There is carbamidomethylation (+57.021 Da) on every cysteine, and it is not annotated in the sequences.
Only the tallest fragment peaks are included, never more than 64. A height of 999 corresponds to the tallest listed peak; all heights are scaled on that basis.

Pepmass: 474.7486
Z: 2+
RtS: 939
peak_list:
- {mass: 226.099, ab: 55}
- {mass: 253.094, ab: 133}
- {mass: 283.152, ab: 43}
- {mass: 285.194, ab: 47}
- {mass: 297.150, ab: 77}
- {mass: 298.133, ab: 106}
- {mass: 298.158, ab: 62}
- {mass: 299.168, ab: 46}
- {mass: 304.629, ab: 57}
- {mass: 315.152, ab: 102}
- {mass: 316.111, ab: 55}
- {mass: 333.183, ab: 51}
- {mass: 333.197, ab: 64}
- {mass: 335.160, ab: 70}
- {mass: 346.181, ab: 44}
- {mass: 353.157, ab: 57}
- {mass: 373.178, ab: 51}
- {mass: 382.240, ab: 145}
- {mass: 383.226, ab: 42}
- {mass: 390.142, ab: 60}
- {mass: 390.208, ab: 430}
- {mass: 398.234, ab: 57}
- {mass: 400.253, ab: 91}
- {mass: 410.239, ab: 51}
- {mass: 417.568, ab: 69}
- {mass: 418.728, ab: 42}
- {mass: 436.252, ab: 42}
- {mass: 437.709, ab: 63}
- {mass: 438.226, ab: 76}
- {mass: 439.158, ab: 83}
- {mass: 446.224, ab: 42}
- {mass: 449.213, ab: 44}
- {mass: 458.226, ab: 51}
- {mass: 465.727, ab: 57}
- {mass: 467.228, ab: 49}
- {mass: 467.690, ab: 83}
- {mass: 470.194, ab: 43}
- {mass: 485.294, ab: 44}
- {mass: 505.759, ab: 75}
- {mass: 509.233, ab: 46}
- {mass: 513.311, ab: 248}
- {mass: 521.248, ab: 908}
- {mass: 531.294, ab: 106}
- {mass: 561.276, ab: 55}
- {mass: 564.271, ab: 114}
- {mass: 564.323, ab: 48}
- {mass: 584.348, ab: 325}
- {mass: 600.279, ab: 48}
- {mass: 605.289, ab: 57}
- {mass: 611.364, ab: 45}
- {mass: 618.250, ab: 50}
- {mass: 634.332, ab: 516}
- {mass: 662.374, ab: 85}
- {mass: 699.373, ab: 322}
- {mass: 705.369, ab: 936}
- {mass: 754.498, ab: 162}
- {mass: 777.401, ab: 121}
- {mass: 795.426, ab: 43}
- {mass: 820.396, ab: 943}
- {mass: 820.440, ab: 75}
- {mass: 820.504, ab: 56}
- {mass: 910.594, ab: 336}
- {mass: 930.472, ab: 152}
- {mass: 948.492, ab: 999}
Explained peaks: precursor (948.492) | y8 (820.396) | y7 (705.369) | y5 (521.248) | y6 (634.332) | y4 (390.208) | y3 (333.183) | y4-17 (373.178) | b4-18 (410.239)
Candidates, best first:
1) KDAIMGTGR (firm, 99%)
Modified residues: none
Molecular formula: C38H69N13O13S
Monoisotopic mass: 947.4859 Da
Mass error: -3.4 ppm
Neutral mass: 947.483 Da

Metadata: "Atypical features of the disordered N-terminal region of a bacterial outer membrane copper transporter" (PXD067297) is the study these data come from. Biological source: Caulobacter vibrioides NA1000. Conditions of this sample: strain: NA1000; medium: PYE. The protease here was trypsin. Note that the instrument was timsTOF Pro.